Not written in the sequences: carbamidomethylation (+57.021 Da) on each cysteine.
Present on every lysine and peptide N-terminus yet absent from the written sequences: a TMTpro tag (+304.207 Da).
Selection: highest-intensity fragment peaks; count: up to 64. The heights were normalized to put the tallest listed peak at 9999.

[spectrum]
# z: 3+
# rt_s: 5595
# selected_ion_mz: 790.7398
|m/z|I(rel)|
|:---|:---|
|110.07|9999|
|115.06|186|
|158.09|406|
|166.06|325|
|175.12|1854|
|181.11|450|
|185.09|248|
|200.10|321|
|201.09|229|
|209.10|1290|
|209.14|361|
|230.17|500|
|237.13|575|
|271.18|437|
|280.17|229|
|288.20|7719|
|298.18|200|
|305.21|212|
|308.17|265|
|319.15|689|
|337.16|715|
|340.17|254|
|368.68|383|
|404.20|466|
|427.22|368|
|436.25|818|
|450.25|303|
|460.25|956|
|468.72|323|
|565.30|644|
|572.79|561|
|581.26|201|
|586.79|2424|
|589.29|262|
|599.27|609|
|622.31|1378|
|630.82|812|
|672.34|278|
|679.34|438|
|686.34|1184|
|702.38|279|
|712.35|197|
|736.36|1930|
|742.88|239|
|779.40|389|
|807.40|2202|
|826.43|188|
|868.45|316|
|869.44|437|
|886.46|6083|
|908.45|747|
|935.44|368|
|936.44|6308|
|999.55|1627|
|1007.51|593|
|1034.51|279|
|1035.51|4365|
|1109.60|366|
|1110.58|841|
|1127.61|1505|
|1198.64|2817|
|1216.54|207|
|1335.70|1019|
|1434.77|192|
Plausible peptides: {"MEGGGAEVHAQLPSLEGDLR": "99%"}
Bond coverage: 16 of 19 | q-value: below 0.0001 | Protein match: Neuroblast differentiation-associated protein AHNAK (AHNAK, Q09666) | Position in protein: 5248-5267 | Protein's organism: Homo sapiens
Fragment matches: 110.07: immonium H; 158.09: y1-NH3; 175.12: y1; 181.11: internal HA-CO; 185.09: internal PS; 200.10: internal AQ; 201.09: internal AE; 209.10: internal HA; 209.14: internal VH-CO; 237.13: internal VH; 271.18: y2-NH3; 280.17: internal LPS-H2O; 288.20: y2; 298.18: internal LPS; 305.21: tag ion; 308.17: internal VHA; 337.16: internal HAQ; 427.22: internal PSLE; 436.25: b1; 450.25: internal HAQL; 460.25: y4; 565.30: b2; 586.79: b9++; 589.29: y5; 599.27: internal PSLEGD; 679.34: b4; 686.34: b11++; 702.38: y6; 736.36: b5; 742.88: b12++; 779.40: a6; 807.40: b6; 868.45: y8-H2O; 869.44: y8-NH3; 886.46: y8; 908.45: a7; 936.44: b7; 999.55: y9; 1007.51: a8; 1035.51: b8; 1109.60: y10-H2O; 1110.58: y10-NH3; 1127.61: y10; 1198.64: y11; 1335.70: y12; 1434.77: y13

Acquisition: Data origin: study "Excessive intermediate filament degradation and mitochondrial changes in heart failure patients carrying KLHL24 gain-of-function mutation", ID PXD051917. Sampled organism(s): Homo sapiens. Digestion: trypsin. The mass spectrometer used was Orbitrap Exploris 480, with HCD as the fragmentation method.